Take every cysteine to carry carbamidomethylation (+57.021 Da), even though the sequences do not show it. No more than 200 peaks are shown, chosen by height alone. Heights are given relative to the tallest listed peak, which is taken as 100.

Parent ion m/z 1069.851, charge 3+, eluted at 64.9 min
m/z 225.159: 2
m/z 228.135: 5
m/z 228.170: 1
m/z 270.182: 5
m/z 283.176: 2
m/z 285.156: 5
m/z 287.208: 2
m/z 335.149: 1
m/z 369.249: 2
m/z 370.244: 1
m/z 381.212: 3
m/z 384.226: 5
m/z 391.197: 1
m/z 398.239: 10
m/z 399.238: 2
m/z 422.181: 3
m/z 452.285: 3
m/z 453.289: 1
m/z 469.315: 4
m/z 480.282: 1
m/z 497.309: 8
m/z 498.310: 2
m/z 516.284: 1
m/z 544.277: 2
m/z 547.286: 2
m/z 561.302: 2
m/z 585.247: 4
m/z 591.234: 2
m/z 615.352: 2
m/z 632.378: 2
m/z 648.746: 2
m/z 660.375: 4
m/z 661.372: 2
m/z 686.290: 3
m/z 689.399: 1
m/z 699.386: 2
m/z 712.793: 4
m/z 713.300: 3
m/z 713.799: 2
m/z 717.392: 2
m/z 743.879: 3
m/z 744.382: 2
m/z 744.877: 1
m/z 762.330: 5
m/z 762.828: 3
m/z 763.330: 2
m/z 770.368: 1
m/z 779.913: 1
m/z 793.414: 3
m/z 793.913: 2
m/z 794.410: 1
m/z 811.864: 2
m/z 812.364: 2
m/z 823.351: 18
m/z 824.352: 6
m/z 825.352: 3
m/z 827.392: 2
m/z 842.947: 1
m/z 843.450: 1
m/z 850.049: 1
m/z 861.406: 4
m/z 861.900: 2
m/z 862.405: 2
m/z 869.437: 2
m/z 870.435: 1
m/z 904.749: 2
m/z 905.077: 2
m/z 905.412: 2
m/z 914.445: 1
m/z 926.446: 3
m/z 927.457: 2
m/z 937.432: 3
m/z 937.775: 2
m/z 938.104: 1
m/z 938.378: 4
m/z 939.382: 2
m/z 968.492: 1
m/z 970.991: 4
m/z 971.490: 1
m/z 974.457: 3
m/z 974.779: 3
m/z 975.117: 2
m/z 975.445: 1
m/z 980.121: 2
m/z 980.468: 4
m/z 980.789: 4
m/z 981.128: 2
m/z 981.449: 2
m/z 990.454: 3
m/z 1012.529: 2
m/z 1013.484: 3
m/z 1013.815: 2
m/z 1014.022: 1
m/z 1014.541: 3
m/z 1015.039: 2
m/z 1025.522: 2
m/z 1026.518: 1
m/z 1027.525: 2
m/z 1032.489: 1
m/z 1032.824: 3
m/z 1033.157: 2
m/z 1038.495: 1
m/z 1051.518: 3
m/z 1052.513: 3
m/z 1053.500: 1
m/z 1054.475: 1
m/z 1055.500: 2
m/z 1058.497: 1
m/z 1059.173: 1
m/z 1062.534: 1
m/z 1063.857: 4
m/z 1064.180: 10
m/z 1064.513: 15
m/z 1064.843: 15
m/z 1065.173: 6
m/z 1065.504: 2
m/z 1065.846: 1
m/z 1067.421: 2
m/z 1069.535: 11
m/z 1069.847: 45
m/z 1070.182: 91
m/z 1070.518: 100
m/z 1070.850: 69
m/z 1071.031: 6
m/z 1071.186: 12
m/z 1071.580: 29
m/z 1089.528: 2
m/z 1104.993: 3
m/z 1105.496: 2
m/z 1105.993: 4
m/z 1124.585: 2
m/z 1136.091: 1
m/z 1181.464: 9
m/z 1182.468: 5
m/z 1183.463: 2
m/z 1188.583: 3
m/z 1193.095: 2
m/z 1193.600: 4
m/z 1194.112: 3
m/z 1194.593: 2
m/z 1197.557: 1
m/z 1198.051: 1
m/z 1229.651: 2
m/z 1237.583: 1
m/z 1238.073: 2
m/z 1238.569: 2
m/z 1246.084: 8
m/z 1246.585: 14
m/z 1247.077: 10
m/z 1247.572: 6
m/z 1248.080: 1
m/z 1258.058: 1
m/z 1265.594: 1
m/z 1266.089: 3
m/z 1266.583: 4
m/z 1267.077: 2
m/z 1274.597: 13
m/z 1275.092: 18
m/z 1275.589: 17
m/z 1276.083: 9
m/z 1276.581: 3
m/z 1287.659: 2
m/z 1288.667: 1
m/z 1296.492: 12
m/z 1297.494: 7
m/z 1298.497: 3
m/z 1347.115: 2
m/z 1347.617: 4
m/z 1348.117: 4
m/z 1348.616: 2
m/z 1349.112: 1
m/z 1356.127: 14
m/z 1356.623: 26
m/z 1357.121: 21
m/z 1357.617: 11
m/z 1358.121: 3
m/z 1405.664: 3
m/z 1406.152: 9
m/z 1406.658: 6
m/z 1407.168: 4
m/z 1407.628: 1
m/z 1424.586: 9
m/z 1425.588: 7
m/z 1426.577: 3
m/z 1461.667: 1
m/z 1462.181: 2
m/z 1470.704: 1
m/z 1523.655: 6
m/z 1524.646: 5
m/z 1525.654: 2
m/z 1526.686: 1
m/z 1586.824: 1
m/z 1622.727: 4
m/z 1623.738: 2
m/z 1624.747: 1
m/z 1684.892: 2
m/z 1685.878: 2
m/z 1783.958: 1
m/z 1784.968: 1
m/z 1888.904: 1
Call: LGVQVYGPGKTEQEVVVKDNEDHTYSCR
Confidence: 99%
PTMs: only the fixed ones | Formula: C137H215N39O48S | Monoisotopic mass: 3206.5302 Da | Intensity explained: 78% | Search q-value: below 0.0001 | Source protein: Calponin-homology (CH) domain-containing protein (NEMVEDRAFT_v1g239614, A7RNL3) | Residues: 638-665 | Organism: Nematostella vectensis | Precursor neutral mass: 3206.531 Da | Order not shown by the fragments: L1-V3, G9-K10, Q13-E14, C27-R28
Peak annotations:
y2+ 335.15
y3+ 422.18
y4+ 585.25
y5+ 686.29
y6+ 823.35
y7+ 938.38
y8+ 1067.42
y9+ 1181.46
y9++ 591.23
y10+ 1296.49
y10++ 648.75
y11+ 1424.59
y11++ 712.79
y12+ 1523.66
y12++ 762.33
y13+ 1622.73
y13++ 811.86
y14++ 861.41
y17++ 1054.48
y18++ 1104.99
y20++ 1197.56
y21++ 1246.08
y22++ 1274.60
y23++ 1356.13
y24++ 1405.66
y25+++ 980.12
b3+ 270.18
b4+ 398.24
b5+ 497.31
b6+ 660.38
b7+ 717.39
b12+ 1229.65
b14++ 743.88
b15++ 793.41
b16+ 1684.89
b16++ 842.95
b17+ 1783.96
b22++ 1193.10
y22-H2O++ 1265.59
y22-NH3++ 1266.09
y23-H2O++ 1347.12
y23-NH3++ 1347.62
b4-NH3+ 381.21
b5-NH3+ 480.28
b7-H2O+ 699.39
a4+ 370.24
a5+ 469.32
a6+ 632.38
a7+ 689.40
precursor-H2O+++ 1063.86
precursor-NH3+++ 1064.18
precursor+++ 1069.85
int(VQ) 228.14
int(VK) 228.17
int(PGK) 283.18
int(GVQ) 285.16
int(GVQV) 384.23
int(QVY) 391.20
b5+ isotope 498.31
b6+ isotope 661.37
y11++ isotope 713.30
y11++ 2nd isotope 713.80
b14++ isotope 744.38
b14++ 2nd isotope 744.88
y12++ isotope 762.83
y12++ 2nd isotope 763.33
b15++ isotope 793.91
b15++ 2nd isotope 794.41
y13++ isotope 812.36
y6+ isotope 824.35
y6+ 2nd isotope 825.35
b16++ isotope 843.45
y14++ isotope 861.90
y14++ 2nd isotope 862.41
y7+ isotope 939.38
precursor-NH3+++ isotope 1064.51
precursor-NH3+++ 2nd isotope 1064.84
precursor-NH3+++ 3rd isotope 1065.17
precursor+++ isotope 1070.18
precursor+++ 2nd isotope 1070.52
precursor+++ 3rd isotope 1070.85
y18++ isotope 1105.50
y18++ 2nd isotope 1105.99
y9+ isotope 1182.47
y9+ 2nd isotope 1183.46
b22++ isotope 1193.60
b22++ 2nd isotope 1194.11
y20++ isotope 1198.05
y21++ isotope 1246.59
y21++ 2nd isotope 1247.08
y21++ 3rd isotope 1247.57
y22-NH3++ isotope 1266.58
y22-NH3++ 2nd isotope 1267.08
y22++ isotope 1275.09
y22++ 2nd isotope 1275.59
y22++ 3rd isotope 1276.08
y10+ isotope 1297.49
y10+ 2nd isotope 1298.50
y23-NH3++ isotope 1348.12
y23-NH3++ 2nd isotope 1348.62
y23-NH3++ 3rd isotope 1349.11
y23++ isotope 1356.62
y23++ 2nd isotope 1357.12
y23++ 3rd isotope 1357.62
y11+ isotope 1425.59
y12+ isotope 1524.65
y12+ 2nd isotope 1525.65
y13+ isotope 1623.74
y13+ 2nd isotope 1624.75
b17+ isotope 1784.97

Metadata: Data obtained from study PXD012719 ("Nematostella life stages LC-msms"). The sample was taken from Nematostella vectensis. Digestion protease: trypsin. Spectra from Q Exactive, fragmentation method HCD.